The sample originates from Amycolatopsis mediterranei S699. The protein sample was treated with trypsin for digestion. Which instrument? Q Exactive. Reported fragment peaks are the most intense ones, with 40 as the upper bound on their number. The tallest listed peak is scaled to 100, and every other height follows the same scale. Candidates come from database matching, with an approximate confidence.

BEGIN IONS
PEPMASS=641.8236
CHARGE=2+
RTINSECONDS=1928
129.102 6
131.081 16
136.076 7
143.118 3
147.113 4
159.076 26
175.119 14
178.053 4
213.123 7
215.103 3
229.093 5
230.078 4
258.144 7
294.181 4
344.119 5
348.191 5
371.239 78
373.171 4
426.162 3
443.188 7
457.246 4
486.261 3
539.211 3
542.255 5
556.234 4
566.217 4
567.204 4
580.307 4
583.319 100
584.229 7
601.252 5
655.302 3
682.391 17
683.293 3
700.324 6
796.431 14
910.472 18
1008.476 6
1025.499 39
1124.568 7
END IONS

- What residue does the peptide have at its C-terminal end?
  R (arginine).

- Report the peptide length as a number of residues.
  Peptide length = 12 residues.

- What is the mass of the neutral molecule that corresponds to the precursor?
  (m/z − 1.00728) × 2 = 1281.633 Da.

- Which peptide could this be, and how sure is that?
  SAVDNNVPDPVR
Assignment confidence: 0.99
Other possibilities: n/a

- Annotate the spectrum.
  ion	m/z
a2	131.081
b2	159.076
y1	175.119
int. VD	215.103
int. NN	229.093
int. DN	230.078
b3	258.144
int. DNN	344.119
y3	371.239
b4	373.171
int. VDNN	443.188
y5	583.319
b6-NH3	584.229
b6	601.252
y6	682.391
b7-NH3	683.293
b7	700.324
y7	796.431
y8	910.472
y9-NH3	1008.476
y9	1025.499
y10	1124.568

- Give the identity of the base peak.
  m/z 583.319 is assigned as y5, that is, the last 5 residues (PDPVR), charge 1+.

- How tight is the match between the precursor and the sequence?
  From the calculated m/z, 641.8229, an error of +1.0 ppm follows.

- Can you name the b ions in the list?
  b2, b3, b4, b6 and b7.